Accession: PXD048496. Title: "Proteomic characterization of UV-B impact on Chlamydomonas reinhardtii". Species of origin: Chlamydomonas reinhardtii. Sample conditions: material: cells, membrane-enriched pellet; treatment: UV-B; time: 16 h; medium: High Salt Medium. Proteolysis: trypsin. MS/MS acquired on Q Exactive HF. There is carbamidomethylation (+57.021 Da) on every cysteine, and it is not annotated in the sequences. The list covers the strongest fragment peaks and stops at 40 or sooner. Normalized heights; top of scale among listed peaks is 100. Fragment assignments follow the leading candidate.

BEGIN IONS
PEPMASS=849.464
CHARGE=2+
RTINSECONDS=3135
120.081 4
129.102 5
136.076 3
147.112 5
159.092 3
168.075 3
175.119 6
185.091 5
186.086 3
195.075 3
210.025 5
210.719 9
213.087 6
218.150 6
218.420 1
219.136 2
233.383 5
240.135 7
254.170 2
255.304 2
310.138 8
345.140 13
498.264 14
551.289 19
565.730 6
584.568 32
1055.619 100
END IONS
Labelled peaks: 129.102 y1-H2O+, 147.112 y1+, 159.092 immonium W, 186.086 int(NA), 213.087 b2-H2O+, 218.150 y2+, 240.135 int(APA), 345.140 b3+, 1055.619 y9+
ID: ETNLNAPAIKEWLAK
Estimated confidence: highly likely
Modified residues: none
Molecular formula: C77H124N20O23
Monoisotopic mass: 1696.9148 Da
Cleavages seen: 4 of 14
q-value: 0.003
Protein match: 30S ribosomal protein S16, chloroplastic (CHLRE_12g494450v5, A8JDN8)
Organism: Chlamydomonas reinhardtii
Precursor neutral mass: 1696.913 Da